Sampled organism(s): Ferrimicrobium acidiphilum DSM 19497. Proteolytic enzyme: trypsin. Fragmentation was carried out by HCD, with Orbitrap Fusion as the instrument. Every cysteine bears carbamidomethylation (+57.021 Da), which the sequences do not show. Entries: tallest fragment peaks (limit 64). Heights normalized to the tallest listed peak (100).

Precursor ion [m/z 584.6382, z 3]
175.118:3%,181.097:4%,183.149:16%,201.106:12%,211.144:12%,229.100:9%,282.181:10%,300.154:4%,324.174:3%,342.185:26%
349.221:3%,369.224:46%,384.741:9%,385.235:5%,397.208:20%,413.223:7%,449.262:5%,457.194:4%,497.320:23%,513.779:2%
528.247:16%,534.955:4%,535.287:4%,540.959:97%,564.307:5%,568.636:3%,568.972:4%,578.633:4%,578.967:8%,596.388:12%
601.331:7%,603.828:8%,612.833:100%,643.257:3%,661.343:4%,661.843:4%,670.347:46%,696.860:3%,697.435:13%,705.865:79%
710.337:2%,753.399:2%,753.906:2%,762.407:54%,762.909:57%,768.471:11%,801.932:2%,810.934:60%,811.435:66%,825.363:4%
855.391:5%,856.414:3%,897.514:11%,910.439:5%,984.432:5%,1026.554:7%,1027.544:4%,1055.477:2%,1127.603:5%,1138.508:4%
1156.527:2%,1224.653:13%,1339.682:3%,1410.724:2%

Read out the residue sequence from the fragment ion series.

The precursor at m/z 584.6382, charge 3+, has a neutral mass of 1750.893 Da.

Beginning at water plus a proton (19.018), read the y ions from the C-terminus:
y1 175.118: +156.100 = R
y3 369.224: +194.106 = perhaps P + P
y4 497.320: +128.096 = K
y5 596.388: +99.068 = V
y6 697.435: +101.047 = T
y7 768.471: +71.036 = A
y8 897.514: +129.043 = perhaps E
y9 1026.554: +129.040 = E
y10 1127.603: +101.049 = T
y11 1224.653: +97.050 = P
y12 1339.682: +115.029 = D
y13 1410.724: +71.042 = A
What is left from the last y ion to MH+: 341.18 = an unassigned stretch

Reading from the N-terminal end, the b series starts at a proton (1.007):
b2 229.100: +228.093 = a gap that fits D + L/I, or E + V, or M + P, or N + N (order open)
b3 342.185: +113.085 = L/I
b4 413.223: +71.038 = A
b5 528.247: +115.024 = D
b? 855.391: +327.144 = an unassigned stretch
b? 984.432: +129.041 = perhaps E
b? 1055.477: +71.045 = A
b? 1156.527: +101.050 = T

From these steps alone: <gap 228.093>LADPTE<gap 129.041>ATVK<gap 194.106>R. Leu and Ile weigh the same, so both are written L.

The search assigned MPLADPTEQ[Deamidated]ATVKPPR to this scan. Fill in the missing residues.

- MP: calculated 228.093, observed 228.093
- Q[Deamidated]: calculated 129.043, observed 129.041
- PP: calculated 194.106, observed 194.106
Its calculated mass is 1750.892 Da, and the precursor gives 1750.893.

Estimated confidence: confident
Peak labels:
  612.833 y11(2+)
  540.959 y15(3+)
  705.865 y13(2+)
  811.435 y15(2+) M+1
  810.934 y15(2+)
  762.909 y14(2+) M+1
  762.407 y14(2+)
  670.347 y12(2+)
  369.224 y3
  342.185 b3
  497.320 y4
  397.208 internal PLAD
  528.247 b5
  183.149 internal PL-CO
  1224.653 y11
  697.435 y6
  211.144 internal PL
  201.106 a2
  596.388 y5
  768.471 y7
  897.514 y8
  282.181 internal PLA
  229.100 b2
  384.741 y7(2+)
  603.828 y11-H2O(2+)
  578.967 prec-NH3(3+)
  1026.554 y9
  413.223 b4
  855.391 b8
  984.432 b9
  564.307 y10(2+)
  449.262 y8(2+)
  1127.603 y10
  1138.508 b11-H2O
  457.194 internal PTEQ[Deamidated]
  661.843 y12-H2O(2+) M+1
  578.633 prec-H2O(3+)
  661.343 y12-H2O(2+)
  300.154 internal LAD
  349.221 y6(2+)
  696.860 y13-H2O(2+)
  324.174 b3-H2O
  1339.682 y12
  175.118 y1
  513.779 y9(2+)
  1410.724 y13
  801.932 y15-H2O(2+)
  753.906 y14-H2O(2+) M+1
  1055.477 b10
  753.399 y14-H2O(2+)
  1156.527 b11